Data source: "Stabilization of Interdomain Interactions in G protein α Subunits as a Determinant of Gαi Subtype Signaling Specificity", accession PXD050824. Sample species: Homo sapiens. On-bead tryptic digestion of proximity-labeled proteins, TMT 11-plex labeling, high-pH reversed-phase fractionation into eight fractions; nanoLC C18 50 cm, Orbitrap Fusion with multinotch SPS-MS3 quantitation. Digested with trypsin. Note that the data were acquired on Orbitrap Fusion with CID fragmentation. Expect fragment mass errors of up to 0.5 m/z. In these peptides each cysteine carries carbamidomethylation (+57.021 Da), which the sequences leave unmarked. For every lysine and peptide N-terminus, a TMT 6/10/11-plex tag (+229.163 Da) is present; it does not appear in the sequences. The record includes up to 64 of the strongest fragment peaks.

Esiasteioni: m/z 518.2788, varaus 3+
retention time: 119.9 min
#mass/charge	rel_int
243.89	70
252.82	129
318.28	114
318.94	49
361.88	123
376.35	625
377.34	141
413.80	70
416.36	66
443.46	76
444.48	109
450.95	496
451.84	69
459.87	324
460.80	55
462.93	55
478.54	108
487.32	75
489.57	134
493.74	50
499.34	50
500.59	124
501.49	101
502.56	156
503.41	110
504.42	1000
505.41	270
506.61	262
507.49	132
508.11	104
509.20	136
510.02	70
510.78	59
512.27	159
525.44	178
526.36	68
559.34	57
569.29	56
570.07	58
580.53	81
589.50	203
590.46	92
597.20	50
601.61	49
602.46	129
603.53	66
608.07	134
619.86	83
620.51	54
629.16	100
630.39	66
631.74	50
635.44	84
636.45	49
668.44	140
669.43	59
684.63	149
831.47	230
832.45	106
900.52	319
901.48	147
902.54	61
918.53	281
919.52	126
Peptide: FSGFYSMQK, 0.99
Monoisotopic mass: 1551.8161 Da | Matched intensity: 58% | Bonds covered: 5 of 8 | Source protein: Cysteine-rich motor neuron 1 protein (CRIM1, Q9NZV1) | Order not shown by the fragments: F1-F4
Peak identities: 252.82 [y2(2+)] | 318.28 [y3(2+)] | 361.88 [y4(2+)] | 376.35 [y1] | 416.36 [b5(2+)] | 443.46 [y5(2+)] | 450.95 [b6-H2O(2+)] | 459.87 [b6(2+)] | 504.42 [y2] | 505.41 [y2 M+1] | 525.44 [b7(2+)] | 580.53 [b8-H2O(2+) or y8-NH3(2+)] | 589.50 [b8(2+)] | 635.44 [y3] | 668.44 [b4] | 669.43 [b4 M+1] | 831.47 [b5] | 832.45 [b5 M+1] | 900.52 [b6-H2O] | 901.48 [b6-H2O M+1] | 918.53 [b6] | 919.52 [b6 M+1]